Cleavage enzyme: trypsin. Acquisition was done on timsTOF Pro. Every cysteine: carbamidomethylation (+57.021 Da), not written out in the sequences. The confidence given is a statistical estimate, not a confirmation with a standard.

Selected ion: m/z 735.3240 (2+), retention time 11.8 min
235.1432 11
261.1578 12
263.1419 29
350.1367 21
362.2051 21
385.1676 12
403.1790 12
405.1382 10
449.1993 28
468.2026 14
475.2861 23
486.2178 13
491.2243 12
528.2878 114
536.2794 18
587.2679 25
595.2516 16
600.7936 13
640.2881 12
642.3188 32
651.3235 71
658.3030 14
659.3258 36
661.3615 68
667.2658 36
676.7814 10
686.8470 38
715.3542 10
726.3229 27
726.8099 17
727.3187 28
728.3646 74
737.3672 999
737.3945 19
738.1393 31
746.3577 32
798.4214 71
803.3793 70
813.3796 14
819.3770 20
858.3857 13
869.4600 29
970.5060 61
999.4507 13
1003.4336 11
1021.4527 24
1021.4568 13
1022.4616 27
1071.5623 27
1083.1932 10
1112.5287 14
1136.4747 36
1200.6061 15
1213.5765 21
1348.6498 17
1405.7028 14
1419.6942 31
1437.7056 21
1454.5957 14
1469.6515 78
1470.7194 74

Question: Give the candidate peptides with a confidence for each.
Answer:
1. VYADW(diox)GSMPANAR - 0.90

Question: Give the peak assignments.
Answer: 235.1432 a2; 263.1419 b2; 405.1382 internal ADW(diox); 449.1993 b4; 528.2878 y5; 595.2516 y11-H2O²⁺; 659.3258 y6; 667.2658 b5; 676.7814 y12-H2O²⁺; 726.3229 parent-H2O²⁺; 726.8099 parent-NH3²⁺; 746.3577 y7; 803.3793 y8; 1003.4336 y9-H2O; 1021.4527 y9; 1022.4616 y9 isotope; 1136.4747 y10

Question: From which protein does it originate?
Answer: Uncharacterized protein (Amuc_1656, B2UM31), residues 74 to 86.